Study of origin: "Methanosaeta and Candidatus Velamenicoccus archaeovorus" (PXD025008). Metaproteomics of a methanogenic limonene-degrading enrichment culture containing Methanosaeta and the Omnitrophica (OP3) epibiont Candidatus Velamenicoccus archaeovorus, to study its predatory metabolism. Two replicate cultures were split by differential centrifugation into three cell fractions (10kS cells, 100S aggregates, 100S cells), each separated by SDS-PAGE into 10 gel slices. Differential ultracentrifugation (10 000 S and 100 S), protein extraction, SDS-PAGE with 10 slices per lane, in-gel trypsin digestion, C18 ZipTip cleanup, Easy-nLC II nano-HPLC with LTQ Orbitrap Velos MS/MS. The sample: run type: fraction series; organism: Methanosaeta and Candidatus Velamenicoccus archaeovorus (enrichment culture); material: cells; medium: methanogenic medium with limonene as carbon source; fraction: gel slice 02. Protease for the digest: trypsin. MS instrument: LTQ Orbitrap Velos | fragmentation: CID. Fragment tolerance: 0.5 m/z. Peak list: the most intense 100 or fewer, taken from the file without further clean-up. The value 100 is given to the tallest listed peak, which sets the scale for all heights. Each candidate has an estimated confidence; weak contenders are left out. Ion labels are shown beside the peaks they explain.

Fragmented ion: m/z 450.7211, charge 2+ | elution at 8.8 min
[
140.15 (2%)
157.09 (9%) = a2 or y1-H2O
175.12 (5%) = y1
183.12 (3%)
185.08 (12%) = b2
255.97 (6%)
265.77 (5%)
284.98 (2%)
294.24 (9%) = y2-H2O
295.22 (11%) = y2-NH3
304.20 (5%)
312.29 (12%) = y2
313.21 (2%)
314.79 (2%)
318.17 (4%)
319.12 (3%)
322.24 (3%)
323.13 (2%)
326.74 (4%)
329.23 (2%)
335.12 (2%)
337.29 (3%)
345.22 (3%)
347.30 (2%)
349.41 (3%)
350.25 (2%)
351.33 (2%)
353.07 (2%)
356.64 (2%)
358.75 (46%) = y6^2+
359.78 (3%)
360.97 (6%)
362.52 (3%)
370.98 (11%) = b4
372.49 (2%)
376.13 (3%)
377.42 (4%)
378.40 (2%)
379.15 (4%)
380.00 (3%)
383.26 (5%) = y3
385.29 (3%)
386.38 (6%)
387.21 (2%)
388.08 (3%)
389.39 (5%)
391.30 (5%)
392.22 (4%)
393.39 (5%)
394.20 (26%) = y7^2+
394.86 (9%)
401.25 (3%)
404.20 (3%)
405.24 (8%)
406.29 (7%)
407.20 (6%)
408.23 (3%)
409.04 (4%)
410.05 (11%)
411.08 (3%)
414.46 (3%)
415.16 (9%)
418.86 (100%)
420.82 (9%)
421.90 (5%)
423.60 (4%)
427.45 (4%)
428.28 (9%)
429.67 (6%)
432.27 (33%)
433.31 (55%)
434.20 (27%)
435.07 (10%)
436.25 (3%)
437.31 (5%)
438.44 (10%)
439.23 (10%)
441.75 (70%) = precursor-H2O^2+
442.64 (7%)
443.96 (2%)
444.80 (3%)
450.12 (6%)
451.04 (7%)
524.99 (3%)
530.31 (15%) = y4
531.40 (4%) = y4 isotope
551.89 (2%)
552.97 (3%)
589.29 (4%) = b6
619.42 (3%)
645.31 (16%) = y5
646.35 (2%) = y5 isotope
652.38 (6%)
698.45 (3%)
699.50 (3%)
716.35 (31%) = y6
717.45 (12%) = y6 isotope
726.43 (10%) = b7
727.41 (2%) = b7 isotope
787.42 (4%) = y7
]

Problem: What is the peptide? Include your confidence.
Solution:
- LAADM[+15.9949]AHR, probability 0.99

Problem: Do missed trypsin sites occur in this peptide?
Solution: No missed sites.

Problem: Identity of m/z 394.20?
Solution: Peak m/z 394.20 -> y7^2+: the last 7 residues (AADMAHR), charge 2+.

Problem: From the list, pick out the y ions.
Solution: y1, y2, y3, y4, y5, y6 and y7.

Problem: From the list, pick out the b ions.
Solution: b2, b4, b6 and b7.